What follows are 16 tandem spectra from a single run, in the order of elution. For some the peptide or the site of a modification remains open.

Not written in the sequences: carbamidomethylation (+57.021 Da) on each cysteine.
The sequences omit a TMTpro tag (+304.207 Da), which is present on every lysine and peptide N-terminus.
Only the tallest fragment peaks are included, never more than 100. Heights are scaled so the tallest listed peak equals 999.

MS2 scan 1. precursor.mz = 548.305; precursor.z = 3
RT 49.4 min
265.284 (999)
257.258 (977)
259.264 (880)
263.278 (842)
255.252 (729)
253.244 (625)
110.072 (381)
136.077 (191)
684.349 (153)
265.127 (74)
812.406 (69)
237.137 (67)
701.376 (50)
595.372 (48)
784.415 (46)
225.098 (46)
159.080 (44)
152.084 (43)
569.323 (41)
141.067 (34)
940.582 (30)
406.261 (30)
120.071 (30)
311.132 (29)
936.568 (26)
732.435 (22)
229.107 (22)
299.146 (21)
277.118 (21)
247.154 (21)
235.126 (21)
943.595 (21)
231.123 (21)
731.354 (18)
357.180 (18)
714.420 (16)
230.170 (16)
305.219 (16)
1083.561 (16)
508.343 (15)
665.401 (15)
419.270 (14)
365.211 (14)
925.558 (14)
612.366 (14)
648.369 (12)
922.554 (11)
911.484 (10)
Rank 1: TYDQVHSGK
Probability: 90%
Other possibilities: n/a
Precursor neutral mass: 1641.893 Da
What each peak is: immonium H (110.072) | immonium Y (136.077) | b3 (684.349) | b4 (812.406) | y3 (595.372) | a4 (784.415) | b2 (569.323) | b1 (406.261) | y4 (732.435) | y4-H2O (714.420) | y2 (508.343) | b5 (911.484)

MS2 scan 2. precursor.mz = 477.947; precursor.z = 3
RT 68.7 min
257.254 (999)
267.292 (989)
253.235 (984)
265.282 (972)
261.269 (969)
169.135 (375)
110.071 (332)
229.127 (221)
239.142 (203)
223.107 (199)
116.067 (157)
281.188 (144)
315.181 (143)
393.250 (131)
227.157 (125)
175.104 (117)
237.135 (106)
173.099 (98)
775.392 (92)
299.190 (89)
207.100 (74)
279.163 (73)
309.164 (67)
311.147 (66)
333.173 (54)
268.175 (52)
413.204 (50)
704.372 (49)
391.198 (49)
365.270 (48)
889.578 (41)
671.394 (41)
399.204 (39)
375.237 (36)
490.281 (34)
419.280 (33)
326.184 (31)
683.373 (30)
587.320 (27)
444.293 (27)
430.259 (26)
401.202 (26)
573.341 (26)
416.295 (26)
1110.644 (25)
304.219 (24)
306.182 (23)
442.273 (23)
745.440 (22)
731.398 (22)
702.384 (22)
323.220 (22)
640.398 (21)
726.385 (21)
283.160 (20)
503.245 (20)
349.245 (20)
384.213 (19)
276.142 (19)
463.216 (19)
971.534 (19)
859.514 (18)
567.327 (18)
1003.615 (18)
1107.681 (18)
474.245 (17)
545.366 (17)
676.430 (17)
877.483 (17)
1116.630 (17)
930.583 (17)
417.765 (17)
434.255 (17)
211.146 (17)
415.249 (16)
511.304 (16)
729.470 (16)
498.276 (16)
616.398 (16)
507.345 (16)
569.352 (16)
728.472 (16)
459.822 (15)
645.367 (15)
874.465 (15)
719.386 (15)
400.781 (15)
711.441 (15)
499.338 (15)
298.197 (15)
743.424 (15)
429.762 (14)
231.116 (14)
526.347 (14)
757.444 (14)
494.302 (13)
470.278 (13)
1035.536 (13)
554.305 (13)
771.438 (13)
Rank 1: RPVAMVMPAR
Probability: 90%
Other possibilities: n/a
Precursor neutral mass: 1430.819 Da
What each peak is: y2-NH3 (229.127) | y7 (775.392) | y3-NH3 (326.184) | b5++ (430.259) | b3-NH3 (640.398) | b5 (859.514) | y4 (474.245) | b4 (728.472) | y8 (874.465) | b4-NH3 (711.441)

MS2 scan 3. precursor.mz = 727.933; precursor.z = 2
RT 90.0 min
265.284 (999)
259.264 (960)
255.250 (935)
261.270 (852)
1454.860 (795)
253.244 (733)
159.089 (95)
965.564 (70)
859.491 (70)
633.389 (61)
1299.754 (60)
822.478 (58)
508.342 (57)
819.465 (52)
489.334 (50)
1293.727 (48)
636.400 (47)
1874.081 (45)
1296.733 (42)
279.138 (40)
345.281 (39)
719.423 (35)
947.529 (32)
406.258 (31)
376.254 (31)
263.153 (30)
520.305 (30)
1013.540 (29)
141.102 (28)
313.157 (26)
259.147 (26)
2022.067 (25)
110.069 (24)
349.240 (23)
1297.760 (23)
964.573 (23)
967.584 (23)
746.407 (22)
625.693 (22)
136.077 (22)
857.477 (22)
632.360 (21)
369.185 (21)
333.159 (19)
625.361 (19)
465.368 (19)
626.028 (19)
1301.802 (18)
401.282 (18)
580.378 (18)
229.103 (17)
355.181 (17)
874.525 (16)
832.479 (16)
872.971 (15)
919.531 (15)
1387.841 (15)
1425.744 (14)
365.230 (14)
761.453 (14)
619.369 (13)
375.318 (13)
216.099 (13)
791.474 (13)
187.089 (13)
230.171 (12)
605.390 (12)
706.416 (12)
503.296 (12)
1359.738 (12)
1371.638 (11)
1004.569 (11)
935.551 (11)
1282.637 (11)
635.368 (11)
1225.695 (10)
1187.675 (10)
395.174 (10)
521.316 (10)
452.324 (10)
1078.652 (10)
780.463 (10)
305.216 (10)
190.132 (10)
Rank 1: TNLWQGK
Probability: 90%
Other possibilities: n/a
Precursor neutral mass: 1453.851 Da
What each peak is: precursor (1454.860) | immonium W (159.089) | b3 (633.389) | y4 (822.478) | y2 (508.342) | b4 (819.465) | y3 (636.400) | precursor-NH3++ (719.423) | b5 (947.529) | b1 (406.258) | b2 (520.305) | a5 (919.531) | y3-NH3 (619.369) | a4 (791.474) | a3 (605.390) | cleaved tag (305.216)

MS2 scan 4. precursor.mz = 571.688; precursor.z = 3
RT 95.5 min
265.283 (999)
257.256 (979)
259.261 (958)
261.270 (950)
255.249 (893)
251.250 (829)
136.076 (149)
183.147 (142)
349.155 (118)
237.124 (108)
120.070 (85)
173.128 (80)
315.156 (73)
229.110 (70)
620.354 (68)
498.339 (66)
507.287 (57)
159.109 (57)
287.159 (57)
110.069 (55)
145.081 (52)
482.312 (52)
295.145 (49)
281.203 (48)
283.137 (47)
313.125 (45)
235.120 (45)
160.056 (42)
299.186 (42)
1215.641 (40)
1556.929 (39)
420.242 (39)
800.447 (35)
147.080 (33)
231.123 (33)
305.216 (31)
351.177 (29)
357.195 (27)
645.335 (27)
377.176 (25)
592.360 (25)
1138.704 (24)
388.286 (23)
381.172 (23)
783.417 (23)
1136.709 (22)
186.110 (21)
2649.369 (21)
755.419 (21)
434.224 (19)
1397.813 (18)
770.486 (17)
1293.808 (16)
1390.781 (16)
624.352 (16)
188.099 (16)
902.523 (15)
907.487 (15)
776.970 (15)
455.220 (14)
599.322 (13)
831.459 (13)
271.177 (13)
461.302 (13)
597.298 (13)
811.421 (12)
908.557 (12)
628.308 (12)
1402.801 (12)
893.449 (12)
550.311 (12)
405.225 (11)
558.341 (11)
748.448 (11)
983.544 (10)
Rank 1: DSLYKPILR
Probability: 90%
Other possibilities: n/a
Precursor neutral mass: 1712.042 Da
What each peak is: immonium Y (136.076) | b3 (620.354) | y4 (498.339) | b1 (420.242) | a3 (592.360) | b4 (783.417) | a4 (755.419) | y8 (1293.808) | y2-NH3 (271.177)

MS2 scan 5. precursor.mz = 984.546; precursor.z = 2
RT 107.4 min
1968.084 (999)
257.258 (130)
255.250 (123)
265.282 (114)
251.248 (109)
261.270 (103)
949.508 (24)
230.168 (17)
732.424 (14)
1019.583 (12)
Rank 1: QIWLSSPCSGPK
Probability: 60%
Other possibilities: n/a
Precursor neutral mass: 1967.077 Da
What each peak is: precursor (1968.084) | y6 (949.508) | b3 (732.424) | b6 (1019.583)

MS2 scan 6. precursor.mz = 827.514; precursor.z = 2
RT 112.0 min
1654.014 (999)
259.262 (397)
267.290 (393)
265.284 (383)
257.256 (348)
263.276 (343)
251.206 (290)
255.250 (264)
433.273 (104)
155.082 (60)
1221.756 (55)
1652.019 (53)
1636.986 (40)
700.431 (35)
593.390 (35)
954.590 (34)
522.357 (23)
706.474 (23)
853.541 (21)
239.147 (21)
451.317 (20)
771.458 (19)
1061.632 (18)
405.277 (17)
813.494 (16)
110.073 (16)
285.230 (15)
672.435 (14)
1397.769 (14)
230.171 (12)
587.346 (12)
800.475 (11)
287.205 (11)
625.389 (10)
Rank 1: QPGITFIAAK
Probability: 90%
Other possibilities: n/a
Precursor neutral mass: 1653.013 Da
What each peak is: precursor (1654.014) | b1 (433.273) | y9 (1221.756) | b4 (700.431) | y3 (593.390) | y6 (954.590) | y2 (522.357) | y4 (706.474) | y5 (853.541) | y1 (451.317) | b7 (1061.632) | a1 (405.277) | a4 (672.435) | b3 (587.346)

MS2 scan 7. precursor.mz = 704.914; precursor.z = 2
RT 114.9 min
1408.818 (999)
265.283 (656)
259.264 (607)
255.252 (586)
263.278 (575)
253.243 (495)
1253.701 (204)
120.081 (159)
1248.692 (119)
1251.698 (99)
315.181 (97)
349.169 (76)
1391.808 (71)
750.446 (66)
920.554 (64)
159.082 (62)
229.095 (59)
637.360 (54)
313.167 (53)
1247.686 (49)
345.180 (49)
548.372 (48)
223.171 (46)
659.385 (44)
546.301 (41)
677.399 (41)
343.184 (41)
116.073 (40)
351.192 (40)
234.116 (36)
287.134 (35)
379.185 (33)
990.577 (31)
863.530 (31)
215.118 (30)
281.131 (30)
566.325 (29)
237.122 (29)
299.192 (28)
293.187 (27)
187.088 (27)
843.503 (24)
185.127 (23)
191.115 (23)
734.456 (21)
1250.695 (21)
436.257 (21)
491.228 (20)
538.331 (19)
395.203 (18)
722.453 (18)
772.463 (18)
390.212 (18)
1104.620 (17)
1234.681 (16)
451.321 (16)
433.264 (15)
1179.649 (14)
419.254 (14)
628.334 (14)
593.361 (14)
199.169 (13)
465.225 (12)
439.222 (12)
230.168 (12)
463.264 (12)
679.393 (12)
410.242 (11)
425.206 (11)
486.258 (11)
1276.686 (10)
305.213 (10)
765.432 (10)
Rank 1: NFALLGVGTGR
Probability: 90%
Other possibilities: n/a
Precursor neutral mass: 1407.813 Da
What each peak is: precursor (1408.818) | immonium F (120.081) | y3-H2O (315.181) | b4 (750.446) | b6 (920.554) | b3 (637.360) | y7 (659.385) | y6 (546.301) | y10 (990.577) | b5 (863.530) | y2-NH3 (215.118) | b2 (566.325) | y9 (843.503) | a2 (538.331) | a4 (722.453) | y8 (772.463) | y4 (390.212) | b1 (419.254) | cleaved tag (305.213)

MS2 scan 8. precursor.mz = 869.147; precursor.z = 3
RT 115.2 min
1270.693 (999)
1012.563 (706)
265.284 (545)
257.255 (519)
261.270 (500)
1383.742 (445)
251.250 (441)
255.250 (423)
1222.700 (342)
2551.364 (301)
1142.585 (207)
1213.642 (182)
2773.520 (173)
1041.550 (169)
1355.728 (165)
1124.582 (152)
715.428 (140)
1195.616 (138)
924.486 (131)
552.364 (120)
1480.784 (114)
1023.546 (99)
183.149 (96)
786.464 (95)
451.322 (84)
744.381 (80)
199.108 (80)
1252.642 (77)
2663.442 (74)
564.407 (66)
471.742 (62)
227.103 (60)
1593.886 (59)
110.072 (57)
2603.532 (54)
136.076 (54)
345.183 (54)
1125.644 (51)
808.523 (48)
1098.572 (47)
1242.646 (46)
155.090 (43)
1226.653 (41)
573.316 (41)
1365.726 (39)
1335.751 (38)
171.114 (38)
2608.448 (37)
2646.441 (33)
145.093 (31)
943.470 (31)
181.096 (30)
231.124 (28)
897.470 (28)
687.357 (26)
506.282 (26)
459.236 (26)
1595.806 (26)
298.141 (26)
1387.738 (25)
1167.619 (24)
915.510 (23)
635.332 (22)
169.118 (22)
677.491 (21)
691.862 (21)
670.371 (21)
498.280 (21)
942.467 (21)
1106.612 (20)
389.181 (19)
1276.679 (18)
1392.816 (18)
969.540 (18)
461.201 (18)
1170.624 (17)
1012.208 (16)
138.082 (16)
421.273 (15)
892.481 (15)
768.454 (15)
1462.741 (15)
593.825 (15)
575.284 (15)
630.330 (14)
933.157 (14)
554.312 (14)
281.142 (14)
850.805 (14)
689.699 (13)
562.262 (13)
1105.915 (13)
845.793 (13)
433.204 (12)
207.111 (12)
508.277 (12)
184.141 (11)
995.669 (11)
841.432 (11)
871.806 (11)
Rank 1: MHGGGPTVTAGLPLPEAYTK
Probability: 99%
Other possibilities: n/a
Precursor neutral mass: 2604.419 Da
What each peak is: y6 (1012.563) | b12 (1383.742) | y8 (1222.700) | b9 (1142.585) | b10 (1213.642) | b8 (1041.550) | b9-H2O (1124.582) | y3 (715.428) | b10-H2O (1195.616) | b7-H2O (924.486) | y2 (552.364) | b13 (1480.784) | b8-H2O (1023.546) | y4 (786.464) | y1 (451.322) | b5 (744.381) | int. PT (199.108) | b11-H2O (1252.642) | b7++ (471.742) | int. PE (227.103) | b14 (1593.886) | immonium H (110.072) | immonium Y (136.076) | y7 (1125.644) | b2 (573.316) | b12-H2O (1365.726) | int. GL (171.114) | int. PT-H2O (181.096) | b4 (687.357) | int. PEA (298.141) | y5 (915.510) | y6-NH3++ (498.280) | b7 (942.467) | y10 (1392.816) | int. PEAY (461.201) | y4-H2O (768.454) | b3 (630.330) | y7-H2O++ (554.312) | int. PLPEA (508.277) | b6 (841.432)

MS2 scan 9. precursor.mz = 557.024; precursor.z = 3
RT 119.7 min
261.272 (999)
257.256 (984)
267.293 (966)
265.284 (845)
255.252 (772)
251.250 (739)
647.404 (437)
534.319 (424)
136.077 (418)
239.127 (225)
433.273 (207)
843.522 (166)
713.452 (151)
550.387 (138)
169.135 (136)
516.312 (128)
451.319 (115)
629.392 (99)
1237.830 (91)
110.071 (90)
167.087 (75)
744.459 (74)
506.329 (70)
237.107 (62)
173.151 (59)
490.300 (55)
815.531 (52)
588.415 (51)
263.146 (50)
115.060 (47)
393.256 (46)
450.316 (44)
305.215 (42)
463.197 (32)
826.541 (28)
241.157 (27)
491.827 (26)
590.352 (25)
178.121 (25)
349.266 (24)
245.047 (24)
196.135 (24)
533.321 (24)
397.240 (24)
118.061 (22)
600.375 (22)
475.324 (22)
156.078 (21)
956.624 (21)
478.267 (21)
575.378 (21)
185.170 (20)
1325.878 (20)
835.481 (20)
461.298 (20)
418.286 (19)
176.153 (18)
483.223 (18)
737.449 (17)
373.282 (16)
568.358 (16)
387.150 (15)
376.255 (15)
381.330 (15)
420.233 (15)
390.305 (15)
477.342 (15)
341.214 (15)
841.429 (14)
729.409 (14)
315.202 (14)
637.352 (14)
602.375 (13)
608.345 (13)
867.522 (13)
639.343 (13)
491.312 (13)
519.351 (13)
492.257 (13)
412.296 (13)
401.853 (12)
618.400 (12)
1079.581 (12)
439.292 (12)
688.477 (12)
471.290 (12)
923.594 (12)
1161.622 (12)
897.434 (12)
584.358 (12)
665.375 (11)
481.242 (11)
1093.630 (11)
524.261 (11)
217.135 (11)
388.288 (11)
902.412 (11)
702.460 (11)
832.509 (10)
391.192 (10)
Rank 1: QTLPVIYVK
Probability: 99%
Other possibilities: n/a
Precursor neutral mass: 1668.050 Da
What each peak is: b3 (647.404) | b2 (534.319) | immonium Y (136.077) | b1 (433.273) | b5 (843.522) | y3 (713.452) | y2 (550.387) | b2-H2O (516.312) | y1 (451.319) | b3-H2O (629.392) | b4 (744.459) | a2 (506.329) | a5 (815.531) | cleaved tag (305.215) | y4 (826.541)

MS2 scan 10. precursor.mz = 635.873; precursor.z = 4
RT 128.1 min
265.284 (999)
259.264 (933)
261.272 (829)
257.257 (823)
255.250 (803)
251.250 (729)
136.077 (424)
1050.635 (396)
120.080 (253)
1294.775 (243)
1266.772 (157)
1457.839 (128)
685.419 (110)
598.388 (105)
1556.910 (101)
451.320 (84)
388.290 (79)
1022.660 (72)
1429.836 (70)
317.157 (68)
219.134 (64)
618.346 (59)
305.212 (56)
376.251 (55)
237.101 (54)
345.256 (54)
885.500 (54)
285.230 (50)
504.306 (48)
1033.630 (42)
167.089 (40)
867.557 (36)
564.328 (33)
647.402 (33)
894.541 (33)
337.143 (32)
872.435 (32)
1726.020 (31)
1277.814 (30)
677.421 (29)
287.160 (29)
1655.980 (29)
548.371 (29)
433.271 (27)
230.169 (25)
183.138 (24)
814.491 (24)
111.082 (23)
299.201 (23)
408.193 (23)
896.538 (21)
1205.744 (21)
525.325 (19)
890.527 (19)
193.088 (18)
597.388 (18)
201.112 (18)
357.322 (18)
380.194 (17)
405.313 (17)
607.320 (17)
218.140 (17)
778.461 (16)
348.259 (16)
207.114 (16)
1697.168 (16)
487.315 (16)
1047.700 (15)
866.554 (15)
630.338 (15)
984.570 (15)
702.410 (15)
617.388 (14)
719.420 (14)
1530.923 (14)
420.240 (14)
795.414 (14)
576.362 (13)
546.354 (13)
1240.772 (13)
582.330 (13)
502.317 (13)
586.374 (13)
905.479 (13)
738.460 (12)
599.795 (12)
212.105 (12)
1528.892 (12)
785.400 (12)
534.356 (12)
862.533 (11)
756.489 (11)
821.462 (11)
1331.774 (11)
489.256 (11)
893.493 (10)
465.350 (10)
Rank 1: AQNKPFYVVAESFK
Probability: 99%
Other possibilities: n/a
Precursor neutral mass: 2539.463 Da
What each peak is: immonium Y (136.077) | immonium F (120.080) | b6 (1294.775) | b7 (1457.839) | y3 (685.419) | y2 (598.388) | b8 (1556.910) | y1 (451.320) | a7 (1429.836) | b3 (618.346) | cleaved tag (305.212) | b1 (376.251) | y5 (885.500) | b2 (504.306) | b4-NH3 (1033.630) | b9 (1655.980) | int. PFY (408.193) | a1 (348.259) | y6 (984.570)

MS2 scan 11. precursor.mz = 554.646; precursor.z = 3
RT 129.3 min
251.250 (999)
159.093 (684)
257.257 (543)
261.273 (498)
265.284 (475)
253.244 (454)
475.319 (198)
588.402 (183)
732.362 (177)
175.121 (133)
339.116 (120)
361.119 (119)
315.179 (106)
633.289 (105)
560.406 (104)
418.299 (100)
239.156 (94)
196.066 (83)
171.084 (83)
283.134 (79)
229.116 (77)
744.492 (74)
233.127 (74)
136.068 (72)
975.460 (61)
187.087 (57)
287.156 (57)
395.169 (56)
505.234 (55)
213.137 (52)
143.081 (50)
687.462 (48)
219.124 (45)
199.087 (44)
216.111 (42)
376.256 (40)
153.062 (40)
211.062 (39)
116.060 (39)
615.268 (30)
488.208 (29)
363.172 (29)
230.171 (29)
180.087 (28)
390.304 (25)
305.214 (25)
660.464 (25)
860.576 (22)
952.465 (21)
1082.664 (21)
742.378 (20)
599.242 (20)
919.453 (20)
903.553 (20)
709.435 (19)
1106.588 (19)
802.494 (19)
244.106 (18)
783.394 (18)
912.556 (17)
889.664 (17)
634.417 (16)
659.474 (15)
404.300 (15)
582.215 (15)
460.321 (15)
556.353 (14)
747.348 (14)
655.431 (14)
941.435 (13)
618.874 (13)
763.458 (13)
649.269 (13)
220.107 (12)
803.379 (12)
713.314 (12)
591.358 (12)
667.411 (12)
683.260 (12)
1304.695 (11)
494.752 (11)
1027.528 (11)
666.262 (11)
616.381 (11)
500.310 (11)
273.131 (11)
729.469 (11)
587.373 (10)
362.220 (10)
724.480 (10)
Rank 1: LGLVGWVQNTDR
Probability: 99%
Other possibilities: n/a
Precursor neutral mass: 1660.916 Da
What each peak is: immonium W (159.093) | b2 (475.319) | b3 (588.402) | y6 (732.362) | y1 (175.121) | y5 (633.289) | a3 (560.406) | b1 (418.299) | b5 (744.492) | y8 (975.460) | y4 (505.234) | y4-NH3 (488.208) | a1 (390.304) | cleaved tag (305.214) | b6-H2O (912.556)

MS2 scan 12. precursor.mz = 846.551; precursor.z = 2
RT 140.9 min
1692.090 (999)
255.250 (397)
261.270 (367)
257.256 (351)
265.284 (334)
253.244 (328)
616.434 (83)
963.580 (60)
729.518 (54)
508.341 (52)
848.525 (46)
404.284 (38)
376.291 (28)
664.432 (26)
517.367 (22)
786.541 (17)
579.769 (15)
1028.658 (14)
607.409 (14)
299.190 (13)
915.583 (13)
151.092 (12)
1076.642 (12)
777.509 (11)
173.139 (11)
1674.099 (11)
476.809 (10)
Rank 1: VLVIGELGVGK
Probability: 90%
Other possibilities: n/a
Precursor neutral mass: 1691.087 Da
What each peak is: precursor (1692.090) | b3 (616.434) | y7 (963.580) | b4 (729.518) | y2 (508.341) | b1 (404.284) | a1 (376.291) | y4 (664.432) | b2 (517.367) | b5 (786.541) | b7 (1028.658) | y3 (607.409) | b6 (915.583) | y5 (777.509)

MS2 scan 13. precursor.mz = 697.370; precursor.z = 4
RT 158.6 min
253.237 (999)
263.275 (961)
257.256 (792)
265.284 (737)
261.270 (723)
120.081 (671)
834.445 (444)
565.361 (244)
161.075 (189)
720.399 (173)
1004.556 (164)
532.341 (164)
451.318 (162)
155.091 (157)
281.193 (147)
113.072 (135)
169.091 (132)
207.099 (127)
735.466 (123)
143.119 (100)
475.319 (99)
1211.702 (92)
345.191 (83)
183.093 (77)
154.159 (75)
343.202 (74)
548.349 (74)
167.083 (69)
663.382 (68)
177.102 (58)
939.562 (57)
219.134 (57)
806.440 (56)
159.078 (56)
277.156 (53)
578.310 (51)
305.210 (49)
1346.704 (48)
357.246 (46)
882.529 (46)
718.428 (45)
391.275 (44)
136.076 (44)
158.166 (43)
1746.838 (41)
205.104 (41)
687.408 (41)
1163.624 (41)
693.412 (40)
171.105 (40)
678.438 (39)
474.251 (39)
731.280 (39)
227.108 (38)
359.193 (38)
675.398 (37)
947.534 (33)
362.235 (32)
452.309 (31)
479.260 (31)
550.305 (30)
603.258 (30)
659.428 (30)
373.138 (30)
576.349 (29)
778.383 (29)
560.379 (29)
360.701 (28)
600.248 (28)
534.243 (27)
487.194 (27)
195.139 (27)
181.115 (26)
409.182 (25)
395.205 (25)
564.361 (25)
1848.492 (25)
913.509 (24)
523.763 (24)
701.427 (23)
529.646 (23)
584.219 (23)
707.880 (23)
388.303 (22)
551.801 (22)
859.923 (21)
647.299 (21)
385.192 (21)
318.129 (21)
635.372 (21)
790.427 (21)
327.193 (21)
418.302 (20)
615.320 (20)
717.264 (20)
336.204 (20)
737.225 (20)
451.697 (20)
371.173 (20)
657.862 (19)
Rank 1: GIGMGNLGPAGMGMEGIGFGINK
Probability: 99%
Other possibilities: n/a
Precursor neutral mass: 2785.451 Da
What each peak is: immonium F (120.081) | b6 (834.445) | y2 (565.361) | b5 (720.399) | b8 (1004.556) | b3 (532.341) | y1 (451.318) | y4 (735.466) | b2 (475.319) | b4 (663.382) | y6 (939.562) | y5 (882.529) | y3 (678.438) | b7 (947.534) | b1 (362.235)

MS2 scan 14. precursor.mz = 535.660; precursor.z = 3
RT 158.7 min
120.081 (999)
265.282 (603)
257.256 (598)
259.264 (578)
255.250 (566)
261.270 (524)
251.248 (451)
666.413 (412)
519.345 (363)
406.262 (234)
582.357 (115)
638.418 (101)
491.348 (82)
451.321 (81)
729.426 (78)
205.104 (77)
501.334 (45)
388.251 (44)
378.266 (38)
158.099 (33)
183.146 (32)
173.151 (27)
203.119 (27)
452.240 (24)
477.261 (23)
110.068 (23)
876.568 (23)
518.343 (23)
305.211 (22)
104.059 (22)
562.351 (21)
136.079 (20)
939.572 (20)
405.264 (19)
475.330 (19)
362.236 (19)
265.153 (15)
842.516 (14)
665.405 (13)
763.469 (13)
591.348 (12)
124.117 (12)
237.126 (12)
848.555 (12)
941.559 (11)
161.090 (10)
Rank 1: TIFPLFMK
Probability: 99%
Other possibilities: n/a
Precursor neutral mass: 1603.958 Da
What each peak is: immonium F (120.081) | b3 (666.413) | b2 (519.345) | b1 (406.262) | y2 (582.357) | a3 (638.418) | a2 (491.348) | y1 (451.321) | y3 (729.426) | b2-H2O (501.334) | a1 (378.266) | b5 (876.568) | y5 (939.572) | y4 (842.516) | b4 (763.469) | a5 (848.555)

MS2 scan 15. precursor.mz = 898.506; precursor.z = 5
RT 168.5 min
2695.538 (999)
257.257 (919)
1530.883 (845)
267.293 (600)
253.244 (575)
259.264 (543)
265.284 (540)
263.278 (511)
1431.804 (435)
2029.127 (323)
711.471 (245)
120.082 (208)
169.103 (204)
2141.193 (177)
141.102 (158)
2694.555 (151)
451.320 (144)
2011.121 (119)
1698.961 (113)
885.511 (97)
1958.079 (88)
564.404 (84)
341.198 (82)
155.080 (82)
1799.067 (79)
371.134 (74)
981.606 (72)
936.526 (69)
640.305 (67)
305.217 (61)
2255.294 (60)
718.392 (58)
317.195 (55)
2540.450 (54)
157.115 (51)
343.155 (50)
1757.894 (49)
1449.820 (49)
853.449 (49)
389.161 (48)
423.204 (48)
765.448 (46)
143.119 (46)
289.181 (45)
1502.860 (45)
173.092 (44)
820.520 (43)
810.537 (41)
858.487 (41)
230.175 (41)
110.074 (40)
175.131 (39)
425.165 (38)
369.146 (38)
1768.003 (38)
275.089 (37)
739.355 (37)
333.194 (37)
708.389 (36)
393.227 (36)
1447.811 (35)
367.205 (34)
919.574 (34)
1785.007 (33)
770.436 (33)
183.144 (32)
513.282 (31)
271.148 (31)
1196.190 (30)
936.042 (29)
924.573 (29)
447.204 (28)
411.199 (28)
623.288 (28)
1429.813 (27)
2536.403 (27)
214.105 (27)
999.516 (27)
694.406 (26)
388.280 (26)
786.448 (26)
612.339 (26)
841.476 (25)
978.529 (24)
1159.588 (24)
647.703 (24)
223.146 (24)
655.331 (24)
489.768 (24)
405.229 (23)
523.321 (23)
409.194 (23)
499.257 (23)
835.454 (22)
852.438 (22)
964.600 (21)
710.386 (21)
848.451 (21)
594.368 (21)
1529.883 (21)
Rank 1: FAAEEFKVPAATSAIITNDGIGINPAQTAGNVFLK
Probability: 99%
Other possibilities: n/a
Precursor neutral mass: 4487.494 Da
What each peak is: b8 (1530.883) | b7 (1431.804) | b14 (2029.127) | y3 (711.471) | immonium F (120.082) | y1 (451.320) | b14-H2O (2011.121) | b10 (1698.961) | b11++ (885.511) | b13 (1958.079) | y2 (564.404) | y6 (981.606) | cleaved tag (305.217) | b16 (2255.294) | y11 (1449.820) | y4 (810.537) | y14-H2O++ (858.487) | b12++ (936.042) | y5 (924.573) | int. NPAQ (411.199) | b6 (999.516) | b10-NH3++ (841.476) | b2 (523.321) | b5 (852.438) | b3 (594.368)

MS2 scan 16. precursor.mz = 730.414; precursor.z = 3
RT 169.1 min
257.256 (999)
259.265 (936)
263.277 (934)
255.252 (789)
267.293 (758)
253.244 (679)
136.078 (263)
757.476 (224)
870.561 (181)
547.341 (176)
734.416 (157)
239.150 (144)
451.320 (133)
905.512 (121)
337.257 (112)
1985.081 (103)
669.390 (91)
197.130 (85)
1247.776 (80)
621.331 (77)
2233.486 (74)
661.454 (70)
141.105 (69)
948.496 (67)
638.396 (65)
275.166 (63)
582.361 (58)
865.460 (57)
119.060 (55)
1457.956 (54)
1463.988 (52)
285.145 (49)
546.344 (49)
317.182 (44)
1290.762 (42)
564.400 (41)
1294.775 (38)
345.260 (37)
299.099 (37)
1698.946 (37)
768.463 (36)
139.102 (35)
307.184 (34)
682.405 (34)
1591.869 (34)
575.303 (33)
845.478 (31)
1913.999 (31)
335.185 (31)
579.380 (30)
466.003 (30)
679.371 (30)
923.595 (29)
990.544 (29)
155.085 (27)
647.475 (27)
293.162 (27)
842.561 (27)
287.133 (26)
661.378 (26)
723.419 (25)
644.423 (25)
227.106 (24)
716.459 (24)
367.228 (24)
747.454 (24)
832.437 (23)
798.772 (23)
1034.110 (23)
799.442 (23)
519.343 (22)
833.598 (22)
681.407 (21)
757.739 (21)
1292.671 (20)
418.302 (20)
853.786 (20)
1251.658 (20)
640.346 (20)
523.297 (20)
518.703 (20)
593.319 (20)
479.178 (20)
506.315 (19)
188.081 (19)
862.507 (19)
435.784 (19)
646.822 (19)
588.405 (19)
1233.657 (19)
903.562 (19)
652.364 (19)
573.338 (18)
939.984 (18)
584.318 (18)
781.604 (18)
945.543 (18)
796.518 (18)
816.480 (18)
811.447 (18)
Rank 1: LEPLLMQLDYSMK
Probability: 90%
Other possibilities: n/a
Precursor neutral mass: 2188.220 Da
What each peak is: immonium Y (136.078) | b4 (757.476) | b5 (870.561) | b2 (547.341) | y1 (451.320) | y3 (669.390) | y2 (582.361) | a5 (842.561) | a2 (519.343) | b1 (418.302) | y3-NH3 (652.364)

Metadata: The sample was sourced from Cricetulus griseus. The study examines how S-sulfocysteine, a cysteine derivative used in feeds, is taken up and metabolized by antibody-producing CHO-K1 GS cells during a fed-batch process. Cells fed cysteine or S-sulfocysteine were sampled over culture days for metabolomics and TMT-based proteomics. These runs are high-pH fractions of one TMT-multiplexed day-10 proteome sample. Cell pellets lysed in RIPA, reduced/alkylated, on-bead trypsin digestion (KingFisher), TMTpro 16plex labeling, mixed, high-pH reversed-phase fractionation; nanoLC on Aurora C18 column with timsTOF Pro in DDA-PASEF positive mode. The sample: run type: fraction series; strain: CHO-K1 GS; material: cells; extract: tryptic peptides, high pH reversed-phase fraction; fraction: fraction 4. The proteins were cleaved with trypsin. Acquisition was done on timsTOF Pro.